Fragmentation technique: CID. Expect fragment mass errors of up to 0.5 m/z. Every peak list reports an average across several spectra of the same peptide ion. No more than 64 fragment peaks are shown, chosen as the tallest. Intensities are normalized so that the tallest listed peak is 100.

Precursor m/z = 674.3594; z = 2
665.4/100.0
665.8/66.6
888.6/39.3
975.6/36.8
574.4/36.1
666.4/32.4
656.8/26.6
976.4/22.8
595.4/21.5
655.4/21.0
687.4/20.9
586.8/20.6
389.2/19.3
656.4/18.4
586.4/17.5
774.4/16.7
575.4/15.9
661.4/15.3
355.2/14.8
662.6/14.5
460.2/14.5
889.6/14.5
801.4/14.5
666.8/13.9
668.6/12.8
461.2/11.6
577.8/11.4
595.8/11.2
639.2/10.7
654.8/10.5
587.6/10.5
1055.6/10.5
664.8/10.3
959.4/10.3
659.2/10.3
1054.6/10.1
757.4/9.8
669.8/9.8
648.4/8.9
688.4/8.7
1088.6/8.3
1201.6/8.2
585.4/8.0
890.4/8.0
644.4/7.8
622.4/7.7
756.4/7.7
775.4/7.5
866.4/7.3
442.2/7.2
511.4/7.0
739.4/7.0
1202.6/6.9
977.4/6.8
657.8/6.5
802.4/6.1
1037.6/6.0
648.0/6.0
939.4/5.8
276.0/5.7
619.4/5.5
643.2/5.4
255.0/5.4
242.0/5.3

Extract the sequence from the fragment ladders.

Precursor (2+) at m/z 674.3594: neutral mass 1346.704 Da.

y ladder (C-terminus first), start = water + proton (19.018):
y2 276.0: +257.0 = a gap that fits A + W, or E + K/Q, or R + T (order open)
y3 389.2: +113.2 = L/I
y5 574.4: +185.2 = a gap that fits A + N, or G + K/Q (order open)
y6 687.4: +113.0 = L/I
y7 801.4: +114.0 = N
y8 888.6: +87.2 = S
y9 975.6: +87.0 = S
y10 1088.6: +113.0 = L/I
MH+ - last y ion: 259.1 = a gap that fits C + R, or K/Q + M (order open)

b ladder (N-terminus first), start = proton (1.007):
b? 661.4: +660.4 = a gap that this step does not resolve
b? 774.4: +113.0 = L/I
b? 959.4: +185.0 = a gap that fits A + N, or G + K/Q (order open)
b? 1201.6: +242.2 = a gap that fits E + L/I, or K/Q + N (order open)
The whole peptide (MH+ - H2O) lies 128.1 above the last b ion, matching K/Q

Joining the ladders at b 1201.6 and y 276.0: 128.9 = E

That gives <gap 259.1>LSSNL<gap 185.0>LE(K/Q); these steps do not settle the rest. L stands for leucine or isoleucine, which have the same mass.

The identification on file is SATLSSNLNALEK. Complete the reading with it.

SAT accounts for the 259.1 gap (calc. 259.117).
NA accounts for the 185.0 gap (calc. 185.080).
Total: 1346.704 Da calculated, 1346.704 Da from the precursor.

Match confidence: secure, 99%
Ions assigned:
242.0	b3-H2O
276.0	y2
355.2	b4-H2O
389.2	y3
460.2	b5 or y4
574.4	y5
575.4	y5 M+1
595.4	y11^2
643.2	b7-H2O
644.4	b7-NH3
661.4	b7
665.4	precursor-H2O^2
687.4	y6
688.4	y6 M+1
756.4	b8-H2O
757.4	b8-NH3
774.4	b8
775.4	b8 M+1
801.4	y7
802.4	y7 M+1
888.6	y8
889.6	y8 M+1
959.4	b10
975.6	y9
976.4	y9 M+1
1054.6	b11-H2O
1055.6	b11-NH3
1088.6	y10
1201.6	b12
1202.6	b12 M+1